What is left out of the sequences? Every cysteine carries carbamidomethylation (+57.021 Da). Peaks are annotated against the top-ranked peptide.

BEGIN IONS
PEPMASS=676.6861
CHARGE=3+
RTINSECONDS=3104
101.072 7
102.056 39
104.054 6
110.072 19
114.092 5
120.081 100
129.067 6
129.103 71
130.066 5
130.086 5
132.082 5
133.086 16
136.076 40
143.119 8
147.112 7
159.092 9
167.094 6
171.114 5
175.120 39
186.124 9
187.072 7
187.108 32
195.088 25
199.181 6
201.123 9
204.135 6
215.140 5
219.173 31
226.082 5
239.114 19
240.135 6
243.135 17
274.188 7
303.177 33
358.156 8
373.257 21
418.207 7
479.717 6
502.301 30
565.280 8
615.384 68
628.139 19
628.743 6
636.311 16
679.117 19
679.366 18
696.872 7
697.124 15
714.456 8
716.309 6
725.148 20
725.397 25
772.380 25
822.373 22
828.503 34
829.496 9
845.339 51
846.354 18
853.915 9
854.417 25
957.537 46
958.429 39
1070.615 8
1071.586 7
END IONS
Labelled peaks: 102.056: imm. E, 110.072: imm. H, 136.076: imm. Y, 167.094: a2, 175.120: y1, 195.088: b2, 274.188: y2, 358.156: b3, 373.257: y3, 479.717: b9^2+, 502.301: y4, 615.384: y5, 714.456: y6, 716.309: b7, 828.503: y7, 845.339: b8, 957.537: y8, 958.429: b9, 1070.615: y9
Shortlist: {"GHYTEGAELIENVLEVVR": "high, 99%"}
Modified residues: none
Formula: C89H142N24O30
Theoretical neutral mass: 2027.0324 Da
Precursor error: +2.0 ppm
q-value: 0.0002
Protein: Tubulin beta-1 chain (TUBB1, Q9H4B7)
Location: 104-121
Neutral mass: 2027.036 Da
Order taken from the database: G1-H2, T4-A7

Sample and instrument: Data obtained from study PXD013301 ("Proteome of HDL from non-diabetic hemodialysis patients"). Species: Homo sapiens. The peptides result from digestion with trypsin. The mass spectrometer used for acquisition was Q Exactive.